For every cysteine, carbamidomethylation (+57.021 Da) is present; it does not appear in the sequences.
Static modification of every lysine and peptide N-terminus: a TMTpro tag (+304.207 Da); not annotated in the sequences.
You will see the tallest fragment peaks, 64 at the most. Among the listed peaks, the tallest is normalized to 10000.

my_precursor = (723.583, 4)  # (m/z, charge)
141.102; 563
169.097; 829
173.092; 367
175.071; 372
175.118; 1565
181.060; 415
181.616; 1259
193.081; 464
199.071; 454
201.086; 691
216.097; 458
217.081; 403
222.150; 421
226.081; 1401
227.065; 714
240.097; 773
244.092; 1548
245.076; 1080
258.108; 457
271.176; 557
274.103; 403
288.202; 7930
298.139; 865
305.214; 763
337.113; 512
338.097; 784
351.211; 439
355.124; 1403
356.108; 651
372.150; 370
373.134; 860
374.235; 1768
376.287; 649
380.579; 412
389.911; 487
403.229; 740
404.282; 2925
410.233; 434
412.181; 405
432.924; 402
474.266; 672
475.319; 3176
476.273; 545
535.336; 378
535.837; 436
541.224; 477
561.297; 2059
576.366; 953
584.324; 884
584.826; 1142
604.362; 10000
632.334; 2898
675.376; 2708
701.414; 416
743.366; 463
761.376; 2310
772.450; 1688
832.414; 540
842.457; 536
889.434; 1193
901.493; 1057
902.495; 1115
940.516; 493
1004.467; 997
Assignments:
y1 +R 175.118
y2 +L 288.202
y3 +D 403.229
y4 +A 474.266
y5 +S 561.297
y6 +A 632.334
y7 +E 761.376
y8 +A 832.414
y9 +G 889.434
b1 +V 404.282
b2 +A 475.319
b3 +E 604.362
b4 +P 701.414
b5 +A 772.450
b6 +E 901.493
y2-NH3 271.176
y7-H2O 743.366
a1 376.287
a3 576.366
internal PA-CO 141.102
internal PA 169.097
internal AE-CO 173.092
internal AE 201.086
internal EN-CO 216.097
internal DE-CO 217.081
internal EN-H2O 226.081
internal DE-H2O 227.065
internal EQ-H2O 240.097
internal EN 244.092
internal DE 245.076
internal EQ 258.108
internal SAD 274.103
internal AEP 298.139
internal ENE-H2O 355.124
internal NEQ 372.150
internal ENE 373.134
internal PAEN 412.181
internal PAENE 541.224
whole tag 305.214
b6 M+1 902.495
Likeliest peptide: VAEPAENEQDEQDENGAEASADLR - 99%
Modified residues: only the fixed ones
Chemical formula: C110[13C]7H184N32[15N]2O51
Share of listed intensity explained: 77%
Backbone bonds with an ion: 15 of 23
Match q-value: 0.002
Precursor neutral mass: 2890.303 Da
Peptide ends: one end was not made by the enzyme

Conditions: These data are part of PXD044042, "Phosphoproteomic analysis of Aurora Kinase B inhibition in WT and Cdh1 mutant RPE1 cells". The sample is from Homo sapiens. Recorded for this sample: strain: RPE1; material: cells; tmt mix: wild type and Cdh1 mutant, barasertib and untreated. Peptides were generated by digestion with trypsin. Run on Orbitrap Eclipse, fragmented with HCD.